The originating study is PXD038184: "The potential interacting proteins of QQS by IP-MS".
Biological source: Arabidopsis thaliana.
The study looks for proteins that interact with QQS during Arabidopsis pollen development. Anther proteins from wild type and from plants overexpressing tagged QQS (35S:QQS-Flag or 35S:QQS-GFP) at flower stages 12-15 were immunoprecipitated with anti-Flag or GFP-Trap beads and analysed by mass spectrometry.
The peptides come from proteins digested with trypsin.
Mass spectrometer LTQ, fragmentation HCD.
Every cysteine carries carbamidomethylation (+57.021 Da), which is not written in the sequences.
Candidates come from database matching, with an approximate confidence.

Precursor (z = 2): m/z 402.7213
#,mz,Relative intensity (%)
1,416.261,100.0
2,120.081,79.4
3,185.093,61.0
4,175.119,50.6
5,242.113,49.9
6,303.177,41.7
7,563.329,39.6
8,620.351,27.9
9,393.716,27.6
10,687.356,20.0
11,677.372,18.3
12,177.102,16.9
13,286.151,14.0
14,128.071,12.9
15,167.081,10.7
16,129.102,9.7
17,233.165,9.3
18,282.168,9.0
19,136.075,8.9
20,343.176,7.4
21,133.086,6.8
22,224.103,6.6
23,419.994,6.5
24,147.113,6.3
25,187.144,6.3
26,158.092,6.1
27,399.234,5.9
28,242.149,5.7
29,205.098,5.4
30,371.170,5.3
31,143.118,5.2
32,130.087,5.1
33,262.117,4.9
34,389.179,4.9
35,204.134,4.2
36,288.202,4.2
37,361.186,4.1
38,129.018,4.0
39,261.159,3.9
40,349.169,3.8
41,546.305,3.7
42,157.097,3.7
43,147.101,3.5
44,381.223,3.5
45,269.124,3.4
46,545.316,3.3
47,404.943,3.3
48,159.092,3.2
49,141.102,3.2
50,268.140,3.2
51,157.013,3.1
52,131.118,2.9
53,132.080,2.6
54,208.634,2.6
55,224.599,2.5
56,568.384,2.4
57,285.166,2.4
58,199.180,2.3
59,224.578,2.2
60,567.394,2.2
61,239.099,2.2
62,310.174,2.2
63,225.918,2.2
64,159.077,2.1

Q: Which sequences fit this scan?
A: [+27.9949]-VGGFLQR
Confidence: fairly high

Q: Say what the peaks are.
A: {"120.081": "imm F", "128.071": "b1", "157.097": "a2", "158.092": "y1-NH3", "167.081": "b2-H2O", "175.119": "y1", "177.102": "internal-GF-CO", "185.093": "b2", "205.098": "internal-GF", "224.103": "b3-H2O", "233.165": "internal-FL-CO", "242.113": "b3", "242.149": "internal-LQ", "261.159": "internal-FL", "262.117": "internal-GGF", "282.168": "y4 2+", "285.166": "y2-H2O", "286.151": "y2-NH3", "303.177": "y2", "361.186": "a4", "371.170": "b4-H2O", "389.179": "b4", "393.716": "precursor-H2O 2+", "399.234": "y3-NH3", "416.261": "y3", "545.316": "y4-H2O", "546.305": "y4-NH3", "563.329": "y4", "620.351": "y5", "677.372": "y6"}